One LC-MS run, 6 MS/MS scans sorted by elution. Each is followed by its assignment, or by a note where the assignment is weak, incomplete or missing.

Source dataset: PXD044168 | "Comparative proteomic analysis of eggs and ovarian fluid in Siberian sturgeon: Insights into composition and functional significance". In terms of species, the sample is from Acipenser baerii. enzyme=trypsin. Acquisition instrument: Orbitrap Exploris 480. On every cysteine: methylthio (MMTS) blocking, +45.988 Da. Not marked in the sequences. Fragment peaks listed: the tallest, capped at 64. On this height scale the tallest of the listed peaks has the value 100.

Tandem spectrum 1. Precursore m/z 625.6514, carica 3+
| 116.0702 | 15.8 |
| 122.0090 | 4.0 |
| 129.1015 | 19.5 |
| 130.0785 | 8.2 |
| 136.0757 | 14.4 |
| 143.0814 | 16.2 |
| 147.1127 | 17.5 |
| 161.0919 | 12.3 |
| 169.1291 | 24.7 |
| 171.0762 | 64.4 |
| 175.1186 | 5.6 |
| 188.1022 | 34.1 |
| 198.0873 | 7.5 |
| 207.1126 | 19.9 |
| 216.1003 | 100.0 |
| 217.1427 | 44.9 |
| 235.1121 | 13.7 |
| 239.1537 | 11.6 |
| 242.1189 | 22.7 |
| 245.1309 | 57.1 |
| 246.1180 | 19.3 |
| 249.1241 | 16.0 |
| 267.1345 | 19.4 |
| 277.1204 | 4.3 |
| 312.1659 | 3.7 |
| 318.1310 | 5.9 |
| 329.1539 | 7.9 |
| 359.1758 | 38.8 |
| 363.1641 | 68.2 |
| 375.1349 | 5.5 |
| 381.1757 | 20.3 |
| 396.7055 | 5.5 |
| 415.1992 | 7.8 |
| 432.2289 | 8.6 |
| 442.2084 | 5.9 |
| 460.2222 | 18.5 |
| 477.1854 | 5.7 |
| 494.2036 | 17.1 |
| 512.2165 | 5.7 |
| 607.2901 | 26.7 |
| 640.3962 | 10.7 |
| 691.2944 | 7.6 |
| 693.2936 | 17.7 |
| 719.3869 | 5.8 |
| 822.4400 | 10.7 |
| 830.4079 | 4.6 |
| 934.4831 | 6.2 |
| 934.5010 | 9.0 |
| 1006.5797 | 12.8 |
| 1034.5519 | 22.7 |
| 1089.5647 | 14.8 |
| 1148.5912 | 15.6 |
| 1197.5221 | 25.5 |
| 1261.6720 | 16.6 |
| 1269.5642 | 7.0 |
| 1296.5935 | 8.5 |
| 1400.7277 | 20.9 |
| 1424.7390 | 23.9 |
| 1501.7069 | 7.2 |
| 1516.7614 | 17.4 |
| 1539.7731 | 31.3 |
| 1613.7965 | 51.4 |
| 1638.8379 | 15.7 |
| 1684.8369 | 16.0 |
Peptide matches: unidentified
Measured neutral mass: 1873.932 Da

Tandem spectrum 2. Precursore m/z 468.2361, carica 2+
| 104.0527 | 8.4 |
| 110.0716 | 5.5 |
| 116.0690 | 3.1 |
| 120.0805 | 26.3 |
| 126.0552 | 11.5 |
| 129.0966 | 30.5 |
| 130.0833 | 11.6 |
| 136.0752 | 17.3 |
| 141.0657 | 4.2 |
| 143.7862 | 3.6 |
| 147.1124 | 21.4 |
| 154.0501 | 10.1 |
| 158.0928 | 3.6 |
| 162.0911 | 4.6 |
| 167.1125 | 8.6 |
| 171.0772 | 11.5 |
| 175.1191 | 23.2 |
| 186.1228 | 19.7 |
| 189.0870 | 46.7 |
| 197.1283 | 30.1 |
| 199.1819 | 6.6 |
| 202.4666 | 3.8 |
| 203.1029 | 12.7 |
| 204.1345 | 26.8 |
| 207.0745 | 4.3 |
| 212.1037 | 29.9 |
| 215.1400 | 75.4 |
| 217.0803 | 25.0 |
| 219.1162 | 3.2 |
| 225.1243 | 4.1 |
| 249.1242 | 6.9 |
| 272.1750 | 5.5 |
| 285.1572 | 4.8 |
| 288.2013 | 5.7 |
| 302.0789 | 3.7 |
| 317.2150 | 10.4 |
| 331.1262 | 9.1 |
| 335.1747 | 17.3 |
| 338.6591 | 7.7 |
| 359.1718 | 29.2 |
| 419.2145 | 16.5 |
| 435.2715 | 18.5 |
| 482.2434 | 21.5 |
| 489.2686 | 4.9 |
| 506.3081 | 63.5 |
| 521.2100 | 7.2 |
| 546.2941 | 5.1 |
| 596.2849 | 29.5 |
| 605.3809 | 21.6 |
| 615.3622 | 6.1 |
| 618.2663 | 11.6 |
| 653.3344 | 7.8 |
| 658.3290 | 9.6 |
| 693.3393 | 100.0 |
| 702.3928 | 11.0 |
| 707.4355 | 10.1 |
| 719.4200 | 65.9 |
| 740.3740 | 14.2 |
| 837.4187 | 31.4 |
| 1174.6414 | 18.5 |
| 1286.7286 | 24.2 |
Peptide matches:
#1 ELPNFMGK - 98%
Matched intensity: 35% | Measured neutral mass: 934.458 Da
What each peak is:
| 104.0527 | 8.4 | <immonium M>
| 110.0716 | 5.5 | <none>
| 116.0690 | 3.1 | <none>
| 120.0805 | 26.3 | <immonium F>
| 126.0552 | 11.5 | <none>
| 129.0966 | 30.5 | <none>
| 130.0833 | 11.6 | <none>
| 136.0752 | 17.3 | <none>
| 141.0657 | 4.2 | <none>
| 143.7862 | 3.6 | <none>
| 147.1124 | 21.4 | <y1>
| 154.0501 | 10.1 | <none>
| 158.0928 | 3.6 | <none>
| 162.0911 | 4.6 | <none>
| 167.1125 | 8.6 | <none>
| 171.0772 | 11.5 | <none>
| 175.1191 | 23.2 | <none>
| 186.1228 | 19.7 | <y2-18>
| 189.0870 | 46.7 | <none>
| 197.1283 | 30.1 | <none>
| 199.1819 | 6.6 | <none>
| 202.4666 | 3.8 | <none>
| 203.1029 | 12.7 | <none>
| 204.1345 | 26.8 | <y2>
| 207.0745 | 4.3 | <none>
| 212.1037 | 29.9 | <none>
| 215.1400 | 75.4 | <a2>
| 217.0803 | 25.0 | <none>
| 219.1162 | 3.2 | <none>
| 225.1243 | 4.1 | <b2-18>
| 249.1242 | 6.9 | <none>
| 272.1750 | 5.5 | <none>
| 285.1572 | 4.8 | <none>
| 288.2013 | 5.7 | <none>
| 302.0789 | 3.7 | <none>
| 317.2150 | 10.4 | <none>
| 331.1262 | 9.1 | <none>
| 335.1747 | 17.3 | <y3>
| 338.6591 | 7.7 | <y6-17^2>
| 359.1718 | 29.2 | <PNF internal>
| 419.2145 | 16.5 | <none>
| 435.2715 | 18.5 | <none>
| 482.2434 | 21.5 | <y4>
| 489.2686 | 4.9 | <none>
| 506.3081 | 63.5 | <none>
| 521.2100 | 7.2 | <none>
| 546.2941 | 5.1 | <none>
| 596.2849 | 29.5 | <y5>
| 605.3809 | 21.6 | <none>
| 615.3622 | 6.1 | <none>
| 618.2663 | 11.6 | <none>
| 653.3344 | 7.8 | <none>
| 658.3290 | 9.6 | <none>
| 693.3393 | 100.0 | <y6>
| 702.3928 | 11.0 | <none>
| 707.4355 | 10.1 | <none>
| 719.4200 | 65.9 | <none>
| 740.3740 | 14.2 | <none>
| 837.4187 | 31.4 | <none>
| 1174.6414 | 18.5 | <none>
| 1286.7286 | 24.2 | <none>
Probably mixed in: SENVAFLR, charge 2, m/z 468.25; its peaks: 175.1191 -> y1; 217.0803 -> b2; 288.2013 -> y2; 331.1262 -> b3; 435.2715 -> y3; 506.3081 -> y4; 605.3809 -> y5; 719.4200 -> y6

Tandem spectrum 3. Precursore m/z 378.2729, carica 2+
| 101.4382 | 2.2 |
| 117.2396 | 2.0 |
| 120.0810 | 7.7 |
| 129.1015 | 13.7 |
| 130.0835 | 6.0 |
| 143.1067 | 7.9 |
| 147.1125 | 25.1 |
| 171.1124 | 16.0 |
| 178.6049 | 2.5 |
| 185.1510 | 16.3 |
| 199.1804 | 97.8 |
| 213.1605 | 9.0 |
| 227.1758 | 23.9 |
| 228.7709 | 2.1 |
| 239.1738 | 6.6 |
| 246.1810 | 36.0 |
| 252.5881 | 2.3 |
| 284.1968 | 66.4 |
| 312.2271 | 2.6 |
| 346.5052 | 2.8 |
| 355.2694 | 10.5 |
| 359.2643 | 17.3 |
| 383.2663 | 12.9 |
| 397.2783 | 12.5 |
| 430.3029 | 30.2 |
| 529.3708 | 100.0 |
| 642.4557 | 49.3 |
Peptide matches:
#1 LLVALVK - 95%
Matched intensity: 88% | Measured neutral mass: 754.531 Da
What each peak is:
| 101.4382 | 2.2 | <none>
| 117.2396 | 2.0 | <none>
| 120.0810 | 7.7 | <none>
| 129.1015 | 13.7 | <y1-18>
| 130.0835 | 6.0 | <none>
| 143.1067 | 7.9 | <none>
| 147.1125 | 25.1 | <y1>
| 171.1124 | 16.0 | <VA internal>
| 178.6049 | 2.5 | <none>
| 185.1510 | 16.3 | <none>
| 199.1804 | 97.8 | <a2>
| 213.1605 | 9.0 | <LV internal>
| 227.1758 | 23.9 | <b2>
| 228.7709 | 2.1 | <none>
| 239.1738 | 6.6 | <none>
| 246.1810 | 36.0 | <y2>
| 252.5881 | 2.3 | <none>
| 284.1968 | 66.4 | <LVA internal>
| 312.2271 | 2.6 | <none>
| 346.5052 | 2.8 | <none>
| 355.2694 | 10.5 | <none>
| 359.2643 | 17.3 | <y3>
| 383.2663 | 12.9 | <VALV internal>
| 397.2783 | 12.5 | <b4>
| 430.3029 | 30.2 | <y4>
| 529.3708 | 100.0 | <y5>
| 642.4557 | 49.3 | <y6>

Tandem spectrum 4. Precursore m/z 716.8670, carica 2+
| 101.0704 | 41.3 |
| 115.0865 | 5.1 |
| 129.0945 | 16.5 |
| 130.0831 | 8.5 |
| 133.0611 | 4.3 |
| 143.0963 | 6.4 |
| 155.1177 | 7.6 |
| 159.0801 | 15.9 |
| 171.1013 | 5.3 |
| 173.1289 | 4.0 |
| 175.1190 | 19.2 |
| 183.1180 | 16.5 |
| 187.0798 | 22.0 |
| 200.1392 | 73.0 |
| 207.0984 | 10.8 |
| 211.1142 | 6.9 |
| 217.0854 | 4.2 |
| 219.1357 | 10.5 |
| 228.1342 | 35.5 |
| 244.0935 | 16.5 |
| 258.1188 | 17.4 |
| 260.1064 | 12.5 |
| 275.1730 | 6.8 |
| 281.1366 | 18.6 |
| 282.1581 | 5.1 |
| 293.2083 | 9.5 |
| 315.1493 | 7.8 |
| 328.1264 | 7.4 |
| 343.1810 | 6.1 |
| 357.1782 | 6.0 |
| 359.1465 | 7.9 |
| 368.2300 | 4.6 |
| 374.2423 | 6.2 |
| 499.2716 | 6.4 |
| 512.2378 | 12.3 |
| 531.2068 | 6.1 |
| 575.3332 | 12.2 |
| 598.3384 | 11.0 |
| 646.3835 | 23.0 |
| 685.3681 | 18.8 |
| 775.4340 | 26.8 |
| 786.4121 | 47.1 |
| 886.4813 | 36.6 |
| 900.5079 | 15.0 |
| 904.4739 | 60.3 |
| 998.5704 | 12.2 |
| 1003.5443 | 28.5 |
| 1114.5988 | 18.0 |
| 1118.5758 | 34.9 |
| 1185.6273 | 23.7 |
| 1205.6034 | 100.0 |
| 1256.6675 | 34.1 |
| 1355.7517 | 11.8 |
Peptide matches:
#1 NLSDVEEASSLIR - 99%
Matched intensity: 42% | Measured neutral mass: 1431.719 Da
What each peak is:
| 101.0704 | 41.3 | <none>
| 115.0865 | 5.1 | <none>
| 129.0945 | 16.5 | <none>
| 130.0831 | 8.5 | <none>
| 133.0611 | 4.3 | <none>
| 143.0963 | 6.4 | <none>
| 155.1177 | 7.6 | <none>
| 159.0801 | 15.9 | <none>
| 171.1013 | 5.3 | <none>
| 173.1289 | 4.0 | <none>
| 175.1190 | 19.2 | <y1>
| 183.1180 | 16.5 | <none>
| 187.0798 | 22.0 | <none>
| 200.1392 | 73.0 | <a2>
| 207.0984 | 10.8 | <none>
| 211.1142 | 6.9 | <none>
| 217.0854 | 4.2 | <none>
| 219.1357 | 10.5 | <none>
| 228.1342 | 35.5 | <b2>
| 244.0935 | 16.5 | <none>
| 258.1188 | 17.4 | <none>
| 260.1064 | 12.5 | <none>
| 275.1730 | 6.8 | <none>
| 281.1366 | 18.6 | <none>
| 282.1581 | 5.1 | <none>
| 293.2083 | 9.5 | <none>
| 315.1493 | 7.8 | <none>
| 328.1264 | 7.4 | <none>
| 343.1810 | 6.1 | <none>
| 357.1782 | 6.0 | <none>
| 359.1465 | 7.9 | <none>
| 368.2300 | 4.6 | <none>
| 374.2423 | 6.2 | <none>
| 499.2716 | 6.4 | <none>
| 512.2378 | 12.3 | <b5-17>
| 531.2068 | 6.1 | <none>
| 575.3332 | 12.2 | <none>
| 598.3384 | 11.0 | <none>
| 646.3835 | 23.0 | <y6>
| 685.3681 | 18.8 | <none>
| 775.4340 | 26.8 | <y7>
| 786.4121 | 47.1 | <none>
| 886.4813 | 36.6 | <none>
| 900.5079 | 15.0 | <none>
| 904.4739 | 60.3 | <y8>
| 998.5704 | 12.2 | <none>
| 1003.5443 | 28.5 | <y9>
| 1114.5988 | 18.0 | <none>
| 1118.5758 | 34.9 | <y10>
| 1185.6273 | 23.7 | <none>
| 1205.6034 | 100.0 | <y11>
| 1256.6675 | 34.1 | <none>
| 1355.7517 | 11.8 | <none>
Probably mixed in: ADQDTMQVAADIVTSSHVQK, charge 3, m/z 715.35; its peaks: 275.1730 -> y2; 374.2423 -> y3; 531.2068 -> b5; 685.3681 -> y6; 786.4121 -> y7; 998.5704 -> y9

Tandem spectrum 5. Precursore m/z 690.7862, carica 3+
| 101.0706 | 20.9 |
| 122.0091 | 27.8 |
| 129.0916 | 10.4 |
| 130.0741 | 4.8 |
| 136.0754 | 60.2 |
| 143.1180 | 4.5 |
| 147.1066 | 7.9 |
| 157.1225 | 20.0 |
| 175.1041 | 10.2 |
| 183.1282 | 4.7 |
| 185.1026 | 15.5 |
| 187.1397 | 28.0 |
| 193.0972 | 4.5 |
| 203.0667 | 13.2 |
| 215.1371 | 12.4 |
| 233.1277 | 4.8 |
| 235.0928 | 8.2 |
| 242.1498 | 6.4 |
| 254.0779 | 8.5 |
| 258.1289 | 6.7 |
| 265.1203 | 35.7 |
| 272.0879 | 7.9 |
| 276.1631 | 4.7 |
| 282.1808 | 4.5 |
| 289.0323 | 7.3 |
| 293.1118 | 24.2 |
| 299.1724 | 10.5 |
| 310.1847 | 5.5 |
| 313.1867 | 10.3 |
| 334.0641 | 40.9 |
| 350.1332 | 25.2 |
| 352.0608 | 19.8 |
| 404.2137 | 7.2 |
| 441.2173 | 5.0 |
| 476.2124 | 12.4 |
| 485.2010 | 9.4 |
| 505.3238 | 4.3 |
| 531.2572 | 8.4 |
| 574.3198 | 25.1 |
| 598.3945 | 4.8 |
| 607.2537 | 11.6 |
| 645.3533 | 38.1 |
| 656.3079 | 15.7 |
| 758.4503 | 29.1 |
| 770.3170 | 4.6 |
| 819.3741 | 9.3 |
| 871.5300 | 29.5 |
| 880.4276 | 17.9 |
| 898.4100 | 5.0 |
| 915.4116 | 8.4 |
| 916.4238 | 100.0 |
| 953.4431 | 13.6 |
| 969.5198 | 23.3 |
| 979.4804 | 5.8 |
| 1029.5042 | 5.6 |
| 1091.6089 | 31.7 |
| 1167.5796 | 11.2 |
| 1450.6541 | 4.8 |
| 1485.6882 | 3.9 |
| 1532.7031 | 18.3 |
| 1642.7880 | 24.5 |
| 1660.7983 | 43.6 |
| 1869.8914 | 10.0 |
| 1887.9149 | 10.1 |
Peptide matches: no reliable match
Measured neutral mass: 2069.337 Da

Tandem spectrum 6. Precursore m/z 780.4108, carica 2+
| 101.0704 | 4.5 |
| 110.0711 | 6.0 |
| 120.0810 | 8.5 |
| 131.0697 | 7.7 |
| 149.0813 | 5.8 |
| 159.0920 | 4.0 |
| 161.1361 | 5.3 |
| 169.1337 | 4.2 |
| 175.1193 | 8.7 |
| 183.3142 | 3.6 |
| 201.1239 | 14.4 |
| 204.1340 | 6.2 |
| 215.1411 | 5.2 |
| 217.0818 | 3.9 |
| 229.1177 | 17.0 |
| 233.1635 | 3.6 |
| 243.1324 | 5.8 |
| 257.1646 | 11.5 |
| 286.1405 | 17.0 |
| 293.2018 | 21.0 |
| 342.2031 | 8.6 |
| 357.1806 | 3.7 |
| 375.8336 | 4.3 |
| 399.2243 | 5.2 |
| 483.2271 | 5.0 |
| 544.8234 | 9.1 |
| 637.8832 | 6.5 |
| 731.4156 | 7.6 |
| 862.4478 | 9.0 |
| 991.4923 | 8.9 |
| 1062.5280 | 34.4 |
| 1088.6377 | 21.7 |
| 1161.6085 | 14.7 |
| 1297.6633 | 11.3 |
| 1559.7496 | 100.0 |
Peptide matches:
#1 DGLLVAEMDLNLTR - 99%
Matched intensity: 20% | Measured neutral mass: 1558.807 Da
What each peak is:
| 101.0704 | 4.5 | <none>
| 110.0711 | 6.0 | <none>
| 120.0810 | 8.5 | <none>
| 131.0697 | 7.7 | <none>
| 149.0813 | 5.8 | <none>
| 159.0920 | 4.0 | <none>
| 161.1361 | 5.3 | <none>
| 169.1337 | 4.2 | <none>
| 175.1193 | 8.7 | <y1>
| 183.3142 | 3.6 | <none>
| 201.1239 | 14.4 | <none>
| 204.1340 | 6.2 | <none>
| 215.1411 | 5.2 | <none>
| 217.0818 | 3.9 | <none>
| 229.1177 | 17.0 | <none>
| 233.1635 | 3.6 | <none>
| 243.1324 | 5.8 | <none>
| 257.1646 | 11.5 | <none>
| 286.1405 | 17.0 | <b3>
| 293.2018 | 21.0 | <none>
| 342.2031 | 8.6 | <none>
| 357.1806 | 3.7 | <none>
| 375.8336 | 4.3 | <none>
| 399.2243 | 5.2 | <b4>
| 483.2271 | 5.0 | <none>
| 544.8234 | 9.1 | <none>
| 637.8832 | 6.5 | <none>
| 731.4156 | 7.6 | <none>
| 862.4478 | 9.0 | <y7>
| 991.4923 | 8.9 | <y8>
| 1062.5280 | 34.4 | <y9>
| 1088.6377 | 21.7 | <none>
| 1161.6085 | 14.7 | <none>
| 1297.6633 | 11.3 | <none>
| 1559.7496 | 100.0 | <none>